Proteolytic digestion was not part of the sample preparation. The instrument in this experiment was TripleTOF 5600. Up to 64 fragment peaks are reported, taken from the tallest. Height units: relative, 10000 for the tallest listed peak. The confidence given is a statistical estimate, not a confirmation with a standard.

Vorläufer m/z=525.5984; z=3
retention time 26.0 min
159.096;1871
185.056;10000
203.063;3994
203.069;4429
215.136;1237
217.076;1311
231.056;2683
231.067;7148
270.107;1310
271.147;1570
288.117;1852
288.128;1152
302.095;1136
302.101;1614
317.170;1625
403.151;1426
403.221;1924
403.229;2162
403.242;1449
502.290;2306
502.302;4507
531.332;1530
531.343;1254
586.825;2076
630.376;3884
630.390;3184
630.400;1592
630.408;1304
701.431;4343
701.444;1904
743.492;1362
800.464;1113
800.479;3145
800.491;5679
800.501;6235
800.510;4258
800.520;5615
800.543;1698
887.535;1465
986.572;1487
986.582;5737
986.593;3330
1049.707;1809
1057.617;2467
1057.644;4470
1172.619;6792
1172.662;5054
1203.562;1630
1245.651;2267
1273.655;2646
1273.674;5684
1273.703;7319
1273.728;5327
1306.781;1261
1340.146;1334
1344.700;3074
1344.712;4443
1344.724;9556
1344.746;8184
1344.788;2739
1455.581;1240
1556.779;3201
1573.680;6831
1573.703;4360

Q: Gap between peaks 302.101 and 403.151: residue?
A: A difference of 101.050 is observed; it matches threonine (T), residue mass 101.048.

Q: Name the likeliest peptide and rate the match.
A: DDATDAWGIKVERV - 0.99

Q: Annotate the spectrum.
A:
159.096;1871 none
185.056;10000 none
203.063;3994 none
203.069;4429 a(2)
215.136;1237 none
217.076;1311 none
231.056;2683 b(2)
231.067;7148 none
270.107;1310 int(DAT-H2O)
271.147;1570 none
288.117;1852 int(DAT)
288.128;1152 none
302.095;1136 none
302.101;1614 b(3)
317.170;1625 none
403.151;1426 b(4)
403.221;1924 none
403.229;2162 y(3)
403.242;1449 none
502.290;2306 none
502.302;4507 y(4)
531.332;1530 none
531.343;1254 none
586.825;2076 y(10)++
630.376;3884 none
630.390;3184 y(5)
630.400;1592 none
630.408;1304 none
701.431;4343 none
701.444;1904 none
743.492;1362 y(6)
800.464;1113 none
800.479;3145 none
800.491;5679 none
800.501;6235 y(7)
800.510;4258 none
800.520;5615 none
800.543;1698 none
887.535;1465 none
986.572;1487 none
986.582;5737 y(8)
986.593;3330 none
1049.707;1809 none
1057.617;2467 y(9)
1057.644;4470 none
1172.619;6792 none
1172.662;5054 y(10)
1203.562;1630 none
1245.651;2267 none
1273.655;2646 none
1273.674;5684 none
1273.703;7319 y(11)
1273.728;5327 none
1306.781;1261 none
1340.146;1334 none
1344.700;3074 none
1344.712;4443 none
1344.724;9556 y(12)
1344.746;8184 none
1344.788;2739 none
1455.581;1240 none
1556.779;3201 none
1573.680;6831 none
1573.703;4360 none